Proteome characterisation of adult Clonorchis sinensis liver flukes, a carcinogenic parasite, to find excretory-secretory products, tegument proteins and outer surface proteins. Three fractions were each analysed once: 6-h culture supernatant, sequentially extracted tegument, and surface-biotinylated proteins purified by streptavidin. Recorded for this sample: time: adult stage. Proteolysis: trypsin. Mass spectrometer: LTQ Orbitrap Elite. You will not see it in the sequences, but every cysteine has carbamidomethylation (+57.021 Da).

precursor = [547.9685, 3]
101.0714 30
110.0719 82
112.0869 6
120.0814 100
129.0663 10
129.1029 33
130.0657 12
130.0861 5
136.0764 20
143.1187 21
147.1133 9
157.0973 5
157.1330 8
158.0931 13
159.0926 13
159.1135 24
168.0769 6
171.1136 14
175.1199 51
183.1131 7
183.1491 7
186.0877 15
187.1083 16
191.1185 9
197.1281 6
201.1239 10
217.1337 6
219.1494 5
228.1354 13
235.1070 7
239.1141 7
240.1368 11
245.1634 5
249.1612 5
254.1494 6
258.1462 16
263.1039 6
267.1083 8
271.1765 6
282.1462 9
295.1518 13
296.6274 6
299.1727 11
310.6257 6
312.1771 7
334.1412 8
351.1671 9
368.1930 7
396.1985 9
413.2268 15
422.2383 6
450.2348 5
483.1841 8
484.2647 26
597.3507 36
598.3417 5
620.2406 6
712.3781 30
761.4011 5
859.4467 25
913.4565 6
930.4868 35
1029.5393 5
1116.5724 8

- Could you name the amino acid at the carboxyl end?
  R, that is, arginine.

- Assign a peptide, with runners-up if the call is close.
  AGVQGLSVAFDLATHR [99%]

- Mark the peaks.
  101.0714,a2
110.0719,Imm-H
112.0869,Imm-R-NH3
120.0814,Imm-F
129.0663,b2
129.1029,internal GV-CO
143.1187,internal GL-CO
157.0973,internal GV
158.0931,y1-NH3
159.1135,internal SV-CO
171.1136,internal GL
175.1199,y1
183.1131,internal LS-H2O
186.0877,internal QG
187.1083,internal SV
201.1239,internal LS
228.1354,b3
235.1070,internal FD-CO
239.1141,internal TH
240.1368,internal GLS-H2O
258.1462,internal GLS
263.1039,internal FD
295.1518,y2-NH3
299.1727,y5^2+
312.1771,y2
334.1412,internal AFD
396.1985,y3-NH3
413.2268,y3
484.2647,y4
597.3507,y5
712.3781,y6
859.4467,y7
913.4565,y8-NH3
1029.5393,y9
1116.5724,y10

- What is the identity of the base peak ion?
  Identity of m/z 120.0814: Imm-F - the immonium ion of phenylalanine.

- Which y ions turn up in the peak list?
  y1, y2, y3, y4, y5, y6, y7, y9 and y10.